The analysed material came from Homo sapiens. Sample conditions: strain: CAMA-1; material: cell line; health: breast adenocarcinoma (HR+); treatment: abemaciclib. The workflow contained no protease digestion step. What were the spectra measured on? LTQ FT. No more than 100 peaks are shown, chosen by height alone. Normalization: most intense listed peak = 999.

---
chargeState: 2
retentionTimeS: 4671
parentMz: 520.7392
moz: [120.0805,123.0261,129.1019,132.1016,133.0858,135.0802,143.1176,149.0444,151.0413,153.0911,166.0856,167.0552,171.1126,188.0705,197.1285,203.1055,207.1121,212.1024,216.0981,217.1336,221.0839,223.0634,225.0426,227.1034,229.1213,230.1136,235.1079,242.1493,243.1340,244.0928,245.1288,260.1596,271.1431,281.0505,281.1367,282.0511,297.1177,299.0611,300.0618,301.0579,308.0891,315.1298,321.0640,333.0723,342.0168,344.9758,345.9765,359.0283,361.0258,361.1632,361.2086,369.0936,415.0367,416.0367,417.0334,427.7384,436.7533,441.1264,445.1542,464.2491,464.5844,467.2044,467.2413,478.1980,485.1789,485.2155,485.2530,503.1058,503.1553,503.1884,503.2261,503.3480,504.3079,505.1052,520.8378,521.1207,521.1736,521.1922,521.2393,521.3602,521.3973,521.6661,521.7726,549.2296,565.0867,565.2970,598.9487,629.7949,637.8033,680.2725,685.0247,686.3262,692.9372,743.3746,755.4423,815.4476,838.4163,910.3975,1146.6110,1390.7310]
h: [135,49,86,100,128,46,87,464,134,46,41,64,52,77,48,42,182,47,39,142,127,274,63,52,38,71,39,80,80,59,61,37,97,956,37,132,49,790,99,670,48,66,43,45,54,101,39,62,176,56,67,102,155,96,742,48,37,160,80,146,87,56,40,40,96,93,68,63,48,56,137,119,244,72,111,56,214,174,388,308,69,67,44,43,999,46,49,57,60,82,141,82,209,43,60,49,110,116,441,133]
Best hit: SFNEAMTQI
Reliability: fairly confident
Other candidates: none in contention
Molecular formula: C44H69N11O16S; Monoisotopic mass: 1039.4644 Da; Precursor mass error: -0.6 ppm; Explained intensity: 9%; Backbone bonds with an ion: 6 of 8; From protein: Kinesin-like protein KIF2C (KIF2C, Q99661); Taxon: Homo sapiens; Precursor neutral mass: 1039.464 Da
Ions assigned:
132.1016 → y_1
260.1596 → y_2
361.2086 → y_3
235.1079 → b_2
478.1980 → b_4
549.2296 → b_5
680.2725 → b_6
242.1493 → y_2-H2O
243.1340 → y_2-NH3
207.1121 → a_2
521.2393 → a_5
120.0805 → F immonium